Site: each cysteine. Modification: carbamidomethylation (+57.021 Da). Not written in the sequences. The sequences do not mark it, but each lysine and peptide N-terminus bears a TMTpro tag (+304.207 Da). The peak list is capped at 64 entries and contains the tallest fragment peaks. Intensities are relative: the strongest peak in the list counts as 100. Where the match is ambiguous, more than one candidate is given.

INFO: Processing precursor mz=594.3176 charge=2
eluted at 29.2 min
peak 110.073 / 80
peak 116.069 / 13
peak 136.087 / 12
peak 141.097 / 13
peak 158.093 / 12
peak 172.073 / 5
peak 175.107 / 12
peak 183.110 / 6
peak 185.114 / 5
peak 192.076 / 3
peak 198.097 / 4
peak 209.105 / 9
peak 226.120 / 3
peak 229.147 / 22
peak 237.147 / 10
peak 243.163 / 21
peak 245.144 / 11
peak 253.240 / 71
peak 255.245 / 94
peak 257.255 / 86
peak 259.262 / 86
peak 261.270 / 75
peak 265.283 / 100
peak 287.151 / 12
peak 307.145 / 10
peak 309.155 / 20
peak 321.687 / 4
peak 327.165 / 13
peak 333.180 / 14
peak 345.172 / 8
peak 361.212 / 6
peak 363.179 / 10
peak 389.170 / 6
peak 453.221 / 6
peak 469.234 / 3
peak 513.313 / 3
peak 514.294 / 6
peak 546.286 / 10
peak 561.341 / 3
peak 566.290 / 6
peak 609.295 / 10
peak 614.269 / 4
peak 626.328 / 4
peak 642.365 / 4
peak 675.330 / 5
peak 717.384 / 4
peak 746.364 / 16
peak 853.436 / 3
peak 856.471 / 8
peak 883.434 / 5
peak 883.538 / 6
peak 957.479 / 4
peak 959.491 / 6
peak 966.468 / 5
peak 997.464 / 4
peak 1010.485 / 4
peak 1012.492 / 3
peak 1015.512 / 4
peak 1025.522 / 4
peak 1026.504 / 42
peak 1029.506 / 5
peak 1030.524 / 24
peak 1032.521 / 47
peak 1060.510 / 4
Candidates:
* HAEELER - 90%
Chemical formula: C44[13C]7H83N13[15N]2O17
Monoisotopic mass: 1186.6267 Da
Precursor error: -5.1 ppm
Cleavages seen: 3 of 6
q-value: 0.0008
Stretches of unproven order: E4-R7
Matched peaks: immonium H (110.073); y_1-NH3 (158.093); b_2 (513.313); y_4 (546.286); b_3 (642.365); y_5 (675.330); y_6 (746.364)

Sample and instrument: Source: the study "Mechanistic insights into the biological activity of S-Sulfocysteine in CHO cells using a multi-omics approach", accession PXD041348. Sample source (organism): Cricetulus griseus. The sample: run type: fraction series; strain: CHO-K1 GS; material: cells; extract: tryptic peptides, high pH reversed-phase fraction; fraction: fraction 1. The digesting enzyme was trypsin. Spectra were acquired on timsTOF Pro.